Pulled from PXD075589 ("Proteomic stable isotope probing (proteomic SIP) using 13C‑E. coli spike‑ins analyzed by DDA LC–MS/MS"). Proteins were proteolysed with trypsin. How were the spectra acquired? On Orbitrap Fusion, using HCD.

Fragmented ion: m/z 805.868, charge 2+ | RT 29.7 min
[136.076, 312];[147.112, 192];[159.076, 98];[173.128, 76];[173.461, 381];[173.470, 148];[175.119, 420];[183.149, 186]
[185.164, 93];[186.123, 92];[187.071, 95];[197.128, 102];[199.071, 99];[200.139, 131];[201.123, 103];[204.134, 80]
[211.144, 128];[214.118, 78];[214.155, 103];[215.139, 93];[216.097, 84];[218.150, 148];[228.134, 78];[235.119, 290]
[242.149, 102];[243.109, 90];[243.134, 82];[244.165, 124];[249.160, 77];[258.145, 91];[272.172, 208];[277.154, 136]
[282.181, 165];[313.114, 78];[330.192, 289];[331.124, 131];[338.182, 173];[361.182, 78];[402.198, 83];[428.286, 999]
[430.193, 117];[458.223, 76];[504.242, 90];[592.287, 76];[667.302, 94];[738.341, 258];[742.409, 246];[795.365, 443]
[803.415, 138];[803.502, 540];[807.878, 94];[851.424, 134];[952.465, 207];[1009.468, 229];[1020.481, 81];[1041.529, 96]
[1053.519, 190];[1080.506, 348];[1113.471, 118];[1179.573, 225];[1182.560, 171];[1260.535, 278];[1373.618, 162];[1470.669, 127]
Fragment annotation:
* 175.119 = y1 +R
* 504.242 = y4 +DVD
* 667.302 = y5 +Y
* 738.341 = y6 +A
* 851.424 = y7 +I
* 952.465 = y8 +T
* 1053.519 = y9 +T
* 1182.560 = y10 +E
* 187.071 = b2 +GE
* 159.076 = a2
* 136.076 = Y immonium
Peptide: GENQETTIAYDVDR [99%]
Modified residues: none
Calculated monoisotopic mass: 1609.7220 Da
Measured neutral mass: 1609.721 Da
Stretches of unproven order: G1-E2, N3-Q4, D11-D13